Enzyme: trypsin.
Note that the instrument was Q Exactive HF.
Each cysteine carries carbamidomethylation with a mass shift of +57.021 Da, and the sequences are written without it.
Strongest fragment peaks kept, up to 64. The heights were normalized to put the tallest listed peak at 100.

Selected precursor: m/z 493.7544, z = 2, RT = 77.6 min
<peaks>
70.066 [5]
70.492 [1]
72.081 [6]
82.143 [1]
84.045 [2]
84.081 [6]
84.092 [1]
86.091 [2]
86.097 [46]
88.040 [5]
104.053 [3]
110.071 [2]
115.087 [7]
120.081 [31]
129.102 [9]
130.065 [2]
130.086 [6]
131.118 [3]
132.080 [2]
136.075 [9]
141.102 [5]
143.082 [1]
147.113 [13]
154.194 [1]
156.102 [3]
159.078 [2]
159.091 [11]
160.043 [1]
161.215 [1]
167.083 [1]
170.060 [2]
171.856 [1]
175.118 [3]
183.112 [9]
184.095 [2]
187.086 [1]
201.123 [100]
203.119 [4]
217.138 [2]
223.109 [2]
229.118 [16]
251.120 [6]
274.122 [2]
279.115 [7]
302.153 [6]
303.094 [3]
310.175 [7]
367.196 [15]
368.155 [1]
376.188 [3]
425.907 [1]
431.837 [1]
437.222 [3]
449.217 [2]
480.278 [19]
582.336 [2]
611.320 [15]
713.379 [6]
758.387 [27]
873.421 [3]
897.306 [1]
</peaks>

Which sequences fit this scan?
DLFMLGYK
Est. probability: 0.99

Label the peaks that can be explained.
imm K-NH3 84.08; imm L/I 86.10; a1 88.04; imm M 104.05; imm F 120.08; y1-H2O 129.10; y1-NH3 130.09; imm Y 136.08; y1 147.11; a2 201.12; b2 229.12; internal-FM-CO 251.12; internal-FM 279.12; internal-MLG 302.15; y2 310.18; y3 367.20; b3 376.19; internal-FMLG 449.22; y4 480.28; y5 611.32; y6 758.39